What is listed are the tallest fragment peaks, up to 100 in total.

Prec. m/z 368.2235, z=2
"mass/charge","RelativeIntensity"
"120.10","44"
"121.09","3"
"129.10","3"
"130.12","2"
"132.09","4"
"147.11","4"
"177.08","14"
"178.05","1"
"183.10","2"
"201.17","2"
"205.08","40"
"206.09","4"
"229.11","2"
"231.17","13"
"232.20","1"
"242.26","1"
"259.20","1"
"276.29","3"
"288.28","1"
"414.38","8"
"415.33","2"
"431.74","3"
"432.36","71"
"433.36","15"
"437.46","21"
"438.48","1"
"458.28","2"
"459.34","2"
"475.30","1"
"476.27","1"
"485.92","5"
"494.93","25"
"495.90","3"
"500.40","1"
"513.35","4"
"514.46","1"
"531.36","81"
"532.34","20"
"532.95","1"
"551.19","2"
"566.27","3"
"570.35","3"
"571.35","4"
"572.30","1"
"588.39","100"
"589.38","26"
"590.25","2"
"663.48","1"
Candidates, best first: {"FGVATLK": "99%"}
Modifications: none
Molecular formula: C35H58N8O9
Calculated monoisotopic mass: 734.4327 Da
Bond coverage: 4 of 6
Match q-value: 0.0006
Source protein: Succinate--CoA ligase [ADP-forming] subunit beta (sucC, Q6MGW1)
Position in protein: 15-21
Organism: Bdellovibrio bacteriovorus
Peak labels: y1-H2O 129.10, y1 147.11, a2 177.08, b2 205.08, a3 276.29, y4 432.36, y4+i 433.36, y5-H2O 513.35, y5-H2O+i 514.46, y5 531.36, y5+i 532.34, y6-H2O 570.35, y6 588.39, b6 589.38, b6+i 590.25

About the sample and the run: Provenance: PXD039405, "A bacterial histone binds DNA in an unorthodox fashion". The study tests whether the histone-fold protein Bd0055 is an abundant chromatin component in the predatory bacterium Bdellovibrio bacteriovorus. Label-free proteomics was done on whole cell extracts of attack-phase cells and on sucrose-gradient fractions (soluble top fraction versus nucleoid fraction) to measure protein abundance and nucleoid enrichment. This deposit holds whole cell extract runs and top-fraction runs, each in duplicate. The digesting enzyme was trypsin. Method used for fragmentation: CID. Fragment m/z values are accurate only to about 0.5.